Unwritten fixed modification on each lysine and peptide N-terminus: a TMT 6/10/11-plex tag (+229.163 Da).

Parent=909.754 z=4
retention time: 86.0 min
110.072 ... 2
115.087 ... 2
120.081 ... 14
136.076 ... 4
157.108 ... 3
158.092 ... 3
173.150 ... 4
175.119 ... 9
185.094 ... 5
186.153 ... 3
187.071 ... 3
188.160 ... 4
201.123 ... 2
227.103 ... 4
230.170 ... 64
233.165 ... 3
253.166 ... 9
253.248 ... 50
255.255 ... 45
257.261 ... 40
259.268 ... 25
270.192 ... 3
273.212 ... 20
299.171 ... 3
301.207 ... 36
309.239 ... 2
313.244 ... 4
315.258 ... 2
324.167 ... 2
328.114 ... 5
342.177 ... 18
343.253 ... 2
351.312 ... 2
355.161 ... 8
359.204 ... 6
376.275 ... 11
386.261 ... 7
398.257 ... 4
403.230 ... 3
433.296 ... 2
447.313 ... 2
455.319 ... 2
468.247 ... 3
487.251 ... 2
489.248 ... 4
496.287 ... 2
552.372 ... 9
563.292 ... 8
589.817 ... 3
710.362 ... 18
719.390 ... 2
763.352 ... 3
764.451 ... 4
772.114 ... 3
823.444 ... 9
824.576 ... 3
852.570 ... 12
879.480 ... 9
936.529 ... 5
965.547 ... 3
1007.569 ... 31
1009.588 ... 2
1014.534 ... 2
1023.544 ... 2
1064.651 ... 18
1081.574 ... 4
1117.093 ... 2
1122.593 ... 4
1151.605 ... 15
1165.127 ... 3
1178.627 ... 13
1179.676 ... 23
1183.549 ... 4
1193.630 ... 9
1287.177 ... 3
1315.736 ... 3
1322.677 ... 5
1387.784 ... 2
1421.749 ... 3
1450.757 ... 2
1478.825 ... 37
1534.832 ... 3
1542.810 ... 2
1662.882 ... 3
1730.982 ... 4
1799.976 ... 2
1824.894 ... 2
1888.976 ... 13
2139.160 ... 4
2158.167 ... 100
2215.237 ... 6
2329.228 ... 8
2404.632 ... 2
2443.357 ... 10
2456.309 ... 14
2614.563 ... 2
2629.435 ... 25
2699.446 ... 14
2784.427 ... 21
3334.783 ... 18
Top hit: APPKPDDIADIRPEQLVEADALIFGFPSR (99%)
Molecular formula: C160[13C]8H265N39[15N]2O48
Calculated mass: 3634.9765 Da
Matched intensity: 62%
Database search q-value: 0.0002
Organism: Pisum sativum
Order not fixed by the main ion series: P3-K4, P5-D6, I8-D10, I11-R12, P13-E14, G25-F26, P27-S28
Peak identities:
imm(F)	120.081
y1-H2O	157.108
y1-NH3	158.092
y1	175.119
internal-AD	187.071
internal-PE	227.103
intact tag	230.170
internal-IR	270.192
a1	273.212
b1	301.207
internal-PDD	328.114
y3-NH3	342.177
internal-PEQ	355.161
y3	359.204
b2	398.257
internal-PK	455.319
internal-PEQL	468.247
y4-NH3	489.248
internal-IRPE	496.287
internal-PPK	552.372
y5	563.292
y6	710.362
internal-PPKPD	764.451
b17³⁺	772.114
y7	823.444
a4	824.576
b4	852.570
internal-PPKPDD	879.480
y8	936.529
y9	1007.569
y18-NH3²⁺	1014.534
b6	1064.651
y10	1122.593
b7	1179.676
y11	1193.630
y12	1322.677
y13	1421.749
b10	1478.825
y14	1534.832
y15	1662.882
b12-NH3	1730.982
y17	1888.976
y19	2158.167
b16	2215.237
b18	2443.357
b20	2629.435
y25	2784.427

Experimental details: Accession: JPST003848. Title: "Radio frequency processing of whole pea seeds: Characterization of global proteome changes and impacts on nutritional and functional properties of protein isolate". The sample under study is from Lathyrus oleraceus subsp. oleraceus. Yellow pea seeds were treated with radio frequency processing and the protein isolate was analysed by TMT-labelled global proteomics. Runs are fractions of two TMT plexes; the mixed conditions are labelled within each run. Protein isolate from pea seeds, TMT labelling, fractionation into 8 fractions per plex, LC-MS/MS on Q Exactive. Sample conditions: material: seed protein isolate. enzyme=trypsin. For these measurements the instrument was Q Exactive.